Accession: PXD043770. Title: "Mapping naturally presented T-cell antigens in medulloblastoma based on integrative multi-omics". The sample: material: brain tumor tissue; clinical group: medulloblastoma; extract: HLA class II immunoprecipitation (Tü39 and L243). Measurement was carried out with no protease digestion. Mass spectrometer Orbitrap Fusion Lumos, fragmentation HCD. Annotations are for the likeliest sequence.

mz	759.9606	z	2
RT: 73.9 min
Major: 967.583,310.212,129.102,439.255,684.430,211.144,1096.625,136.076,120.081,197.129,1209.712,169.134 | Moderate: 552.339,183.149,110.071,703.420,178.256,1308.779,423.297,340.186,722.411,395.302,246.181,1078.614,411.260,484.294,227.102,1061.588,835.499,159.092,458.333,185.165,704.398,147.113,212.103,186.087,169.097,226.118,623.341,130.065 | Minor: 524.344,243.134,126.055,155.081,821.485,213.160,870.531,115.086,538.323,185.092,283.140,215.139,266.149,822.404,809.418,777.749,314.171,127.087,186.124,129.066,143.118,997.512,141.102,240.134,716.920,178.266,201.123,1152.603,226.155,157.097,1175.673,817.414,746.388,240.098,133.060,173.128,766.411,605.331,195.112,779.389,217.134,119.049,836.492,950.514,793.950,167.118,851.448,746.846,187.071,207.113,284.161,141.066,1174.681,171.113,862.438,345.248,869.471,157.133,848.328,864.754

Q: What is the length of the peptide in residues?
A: Residues: 14.

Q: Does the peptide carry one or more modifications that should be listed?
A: No, there is none to report.

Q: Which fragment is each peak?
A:
| m/z | ion |
|---|---|
| 129.10 | y1-H2O |
| 147.11 | y1 |
| 157.10 | internal PS-CO |
| 169.13 | internal PV-CO |
| 183.15 | a2 |
| 185.09 | internal PS |
| 185.17 | internal VI-CO |
| 197.13 | internal PV |
| 211.14 | b2 |
| 213.16 | internal VI |
| 215.14 | internal IE-CO |
| 227.10 | internal EP |
| 243.13 | internal IE |
| 246.18 | y2 |
| 266.15 | internal PSV-H2O |
| 284.16 | internal PSV |
| 310.21 | b3 |
| 340.19 | internal IEP |
| 345.25 | y3 |
| 395.30 | a4 |
| 423.30 | b4 |
| 439.26 | internal PVIE |
| 458.33 | y4 |
| 484.29 | y9^2 |
| 524.34 | a5 |
| 538.32 | internal PELVV |
| 552.34 | b5 |
| 623.34 | internal PVIEPS |
| 684.43 | y6 |
| 703.42 | y13^2 |
| 835.50 | b8 |
| 870.53 | y8 |
| 967.58 | y9 |
| 1061.59 | b10 |
| 1078.61 | y10-H2O |
| 1096.63 | y10 |
| 1174.68 | b11 |
| 1209.71 | y11 |
| 1308.78 | y12 |

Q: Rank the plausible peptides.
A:
- IPVIEPSVPELVVK, secure, 99%

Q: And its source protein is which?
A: Macrophage colony-stimulating factor 1 receptor (CSF1R, P07333), residues 20 to 33.

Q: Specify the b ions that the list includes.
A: b2, b3, b4, b5, b8, b10 and b11.